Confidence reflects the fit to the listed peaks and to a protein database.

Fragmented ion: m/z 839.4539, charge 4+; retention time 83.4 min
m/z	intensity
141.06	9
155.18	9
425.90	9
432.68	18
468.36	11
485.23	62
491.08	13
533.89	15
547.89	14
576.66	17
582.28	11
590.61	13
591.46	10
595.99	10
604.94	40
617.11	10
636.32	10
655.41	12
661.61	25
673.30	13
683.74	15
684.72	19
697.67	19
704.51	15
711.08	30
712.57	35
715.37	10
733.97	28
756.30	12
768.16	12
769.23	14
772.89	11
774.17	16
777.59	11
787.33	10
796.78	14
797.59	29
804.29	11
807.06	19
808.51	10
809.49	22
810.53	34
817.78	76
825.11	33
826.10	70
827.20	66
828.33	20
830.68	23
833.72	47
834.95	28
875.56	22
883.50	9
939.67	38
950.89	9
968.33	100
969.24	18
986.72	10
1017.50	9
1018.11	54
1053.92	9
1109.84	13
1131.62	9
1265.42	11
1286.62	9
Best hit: GAAEGDRVAGPIGGIVGGAVGGAVGGVNGVLGIDPGRR [very likely, 90%]
Modified residues: none
Theoretical neutral mass: 3353.7916 Da
Explained intensity: 37%
Taxon: Methylorubrum extorquens
Fragment annotation: 468.36 y4-NH3; 485.23 y4; 547.89 b12^2; 582.28 y5-H2O; 604.94 b14^2; 655.41 y13^2; 661.61 b15^2; 711.08 b16^2; 756.30 b8; 768.16 b18^2; 769.23 y16^2; 797.59 y17^2; 826.10 y18^2; 875.56 y19^2; 883.50 y8; 939.67 y21^2; 968.33 y22^2; 1017.50 y23^2; 1131.62 y26^2

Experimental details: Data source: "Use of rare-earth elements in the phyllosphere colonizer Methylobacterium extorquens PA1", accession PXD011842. Origin (species): Methylorubrum extorquens PA1. Sample details: strain: PA1; material: bacterial cells; setting: in planta (Arabidopsis thaliana phyllosphere). Cleaved with trypsin. Instrument: Orbitrap Fusion, HCD. Low-resolution MS/MS; allow 0.5 m/z on fragment masses.